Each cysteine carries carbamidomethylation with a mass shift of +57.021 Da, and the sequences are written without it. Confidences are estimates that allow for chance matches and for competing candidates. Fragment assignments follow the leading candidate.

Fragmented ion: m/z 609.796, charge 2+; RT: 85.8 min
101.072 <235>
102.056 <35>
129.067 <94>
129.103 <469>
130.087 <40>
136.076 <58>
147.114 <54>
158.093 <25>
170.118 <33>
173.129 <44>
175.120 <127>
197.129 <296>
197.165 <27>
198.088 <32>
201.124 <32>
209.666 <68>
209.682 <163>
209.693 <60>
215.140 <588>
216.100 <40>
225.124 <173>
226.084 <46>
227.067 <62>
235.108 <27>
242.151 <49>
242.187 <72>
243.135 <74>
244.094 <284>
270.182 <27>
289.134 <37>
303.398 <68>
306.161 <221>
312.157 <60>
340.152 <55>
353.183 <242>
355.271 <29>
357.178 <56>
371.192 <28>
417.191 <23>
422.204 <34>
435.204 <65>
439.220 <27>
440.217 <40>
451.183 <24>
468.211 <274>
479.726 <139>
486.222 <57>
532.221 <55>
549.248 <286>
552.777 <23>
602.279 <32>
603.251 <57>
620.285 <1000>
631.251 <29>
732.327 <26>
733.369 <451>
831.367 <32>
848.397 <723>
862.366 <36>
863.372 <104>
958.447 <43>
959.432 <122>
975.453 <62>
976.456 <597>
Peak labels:
  175.120 y1 +R
  306.161 y2 +M
  435.204 y3 +E
  549.248 y4 +N
  620.285 y5 +A
  733.369 y6 +I
  848.397 y7 +D
  976.456 y8 +Q
  243.135 b2 +EI
  371.192 b3 +Q
  486.222 b4 +D
  158.093 y1-NH3
  289.134 y2-NH3
  417.191 y3-H2O
  532.221 y4-NH3
  602.279 y5-H2O
  831.367 y7-NH3
  958.447 y8-H2O
  959.432 y8-NH3
  479.726 y8-H2O++
  225.124 b2-H2O
  353.183 b3-H2O
  468.211 b4-H2O
  102.056 a1
  215.140 a2
  216.100 internal QD-CO
  242.151 internal IQ
  244.094 internal QD
  357.178 internal IQD
  101.072 Imm-Q
First choice: EIQDIANEMR
Estimated probability: 99%
Competing matches: none
Mods: none | Intensity explained: 72% | Bond coverage: 8 of 9 | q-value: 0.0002 | Neutral mass: 1217.577 Da | Order not fixed by the main ion series: E1-I2

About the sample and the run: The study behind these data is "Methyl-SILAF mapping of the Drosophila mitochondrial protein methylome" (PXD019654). The sample originates from Drosophila melanogaster. For digestion, trypsin was used. Spectra were acquired by HCD fragmentation.